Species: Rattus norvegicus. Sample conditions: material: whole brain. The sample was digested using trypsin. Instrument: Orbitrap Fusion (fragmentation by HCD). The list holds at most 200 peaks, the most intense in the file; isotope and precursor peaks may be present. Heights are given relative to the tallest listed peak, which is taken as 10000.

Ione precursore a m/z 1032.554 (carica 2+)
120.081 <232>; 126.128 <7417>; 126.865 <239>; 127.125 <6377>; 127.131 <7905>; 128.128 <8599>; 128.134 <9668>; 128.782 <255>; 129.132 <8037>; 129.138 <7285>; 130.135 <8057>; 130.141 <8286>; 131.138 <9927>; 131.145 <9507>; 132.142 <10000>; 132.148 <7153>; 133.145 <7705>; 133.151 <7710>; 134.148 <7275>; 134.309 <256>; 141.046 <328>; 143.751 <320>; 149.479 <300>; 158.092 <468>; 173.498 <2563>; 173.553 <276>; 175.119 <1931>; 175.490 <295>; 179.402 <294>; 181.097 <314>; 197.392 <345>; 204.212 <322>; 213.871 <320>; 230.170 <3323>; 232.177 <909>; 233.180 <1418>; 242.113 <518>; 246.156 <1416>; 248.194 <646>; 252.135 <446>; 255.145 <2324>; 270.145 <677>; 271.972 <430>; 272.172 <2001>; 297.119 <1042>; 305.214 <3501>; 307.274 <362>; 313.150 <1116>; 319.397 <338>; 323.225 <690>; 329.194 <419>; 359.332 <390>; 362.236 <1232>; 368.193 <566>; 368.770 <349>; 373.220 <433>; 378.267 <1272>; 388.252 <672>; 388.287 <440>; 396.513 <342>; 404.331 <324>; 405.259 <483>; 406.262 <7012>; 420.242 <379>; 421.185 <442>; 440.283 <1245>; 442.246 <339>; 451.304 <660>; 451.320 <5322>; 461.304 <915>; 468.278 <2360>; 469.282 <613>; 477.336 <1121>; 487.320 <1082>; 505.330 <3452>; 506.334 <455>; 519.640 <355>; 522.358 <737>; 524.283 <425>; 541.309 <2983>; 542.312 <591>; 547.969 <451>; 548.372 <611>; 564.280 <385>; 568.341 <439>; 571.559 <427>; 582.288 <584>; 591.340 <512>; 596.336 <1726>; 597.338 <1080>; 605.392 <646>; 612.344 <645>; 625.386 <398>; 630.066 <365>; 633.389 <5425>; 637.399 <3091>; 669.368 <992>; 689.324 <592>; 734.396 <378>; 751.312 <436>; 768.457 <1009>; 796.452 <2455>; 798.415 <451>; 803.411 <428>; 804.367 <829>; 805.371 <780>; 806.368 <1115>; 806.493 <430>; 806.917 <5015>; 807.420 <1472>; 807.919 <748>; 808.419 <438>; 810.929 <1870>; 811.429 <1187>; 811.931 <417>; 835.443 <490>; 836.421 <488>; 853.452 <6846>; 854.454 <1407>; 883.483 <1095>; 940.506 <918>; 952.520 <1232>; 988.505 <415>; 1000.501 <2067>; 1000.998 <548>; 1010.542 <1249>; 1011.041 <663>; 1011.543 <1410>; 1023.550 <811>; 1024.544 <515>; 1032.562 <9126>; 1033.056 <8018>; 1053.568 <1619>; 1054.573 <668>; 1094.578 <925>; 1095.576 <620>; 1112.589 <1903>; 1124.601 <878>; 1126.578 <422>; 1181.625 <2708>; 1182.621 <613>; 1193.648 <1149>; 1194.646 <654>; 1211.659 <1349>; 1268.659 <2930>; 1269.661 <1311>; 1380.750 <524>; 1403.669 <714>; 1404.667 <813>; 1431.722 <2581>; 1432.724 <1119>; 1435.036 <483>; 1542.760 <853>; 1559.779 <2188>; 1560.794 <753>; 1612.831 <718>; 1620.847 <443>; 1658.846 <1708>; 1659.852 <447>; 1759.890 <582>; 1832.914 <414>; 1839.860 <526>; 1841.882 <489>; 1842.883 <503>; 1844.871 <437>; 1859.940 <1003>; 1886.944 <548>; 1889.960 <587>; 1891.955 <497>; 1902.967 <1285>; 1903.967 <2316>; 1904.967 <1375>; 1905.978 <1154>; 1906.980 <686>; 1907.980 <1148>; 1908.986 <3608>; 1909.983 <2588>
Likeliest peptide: (tmtpro)-TVQYSGATVPSGAPATPR [0.99]
Modified residues: a TMTpro tag on the N-terminus
Elemental formula: C84[13C]7H147N23[15N]2O29
Calculated mass: 2063.0972 Da
Protein: Armadillo repeat containing, X-linked 2 (Armcx2, A0A8I5ZLU9)
Residues: 316-333
Organism: Rattus norvegicus
Neutral mass: 2063.093 Da
Labelled peaks:
ion	m/z
y1	175.12
y2	272.17
y3	373.22
y5	541.31
y6	612.34
y7	669.37
y9	853.45
y10	952.52
y11	1053.57
y12	1124.60
y13	1181.63
y14	1268.66
y15	1431.72
y16	1559.78
y17	1658.85
b1	406.26
b2	505.33
b3	633.39
b4	796.45
b5	883.48
b6	940.51
b7	1011.54
b8	1112.59
b9	1211.66
b14	1620.85
y1-NH3	158.09
y2-NH3	255.15
y5-NH3	524.28
y9-H2O	835.44
y9-NH3	836.42
y16-NH3	1542.76
b2-H2O	487.32
b8-H2O	1094.58
b9-H2O	1193.65
a1	378.27
a2	477.34
a3	605.39
a4	768.46
parent-H2O(2+)	1023.55
parent(2+)	1032.56
internal PSG	242.11
internal PAT-H2O	252.14
internal PAT	270.15
internal PSGA	313.15
intact tag	305.21
reporter ion	126.13
reporter ion	127.13
reporter ion	127.13
reporter ion	128.13
reporter ion	128.13
reporter ion	129.13
reporter ion	129.14
reporter ion	130.14
reporter ion	130.14
reporter ion	131.14
reporter ion	131.15
reporter ion	132.14
reporter ion	132.15
reporter ion	133.15
reporter ion	133.15
reporter ion	134.15
b2 13C	506.33
y5 13C	542.31
y9 13C	854.45
parent(2+) 13C	1033.06
y11 13C	1054.57
b8-H2O 13C	1095.58
y13 13C	1182.62
b9-H2O 13C	1194.65
y14 13C	1269.66
y15 13C	1432.72
y16 13C	1560.79
y17 13C	1659.85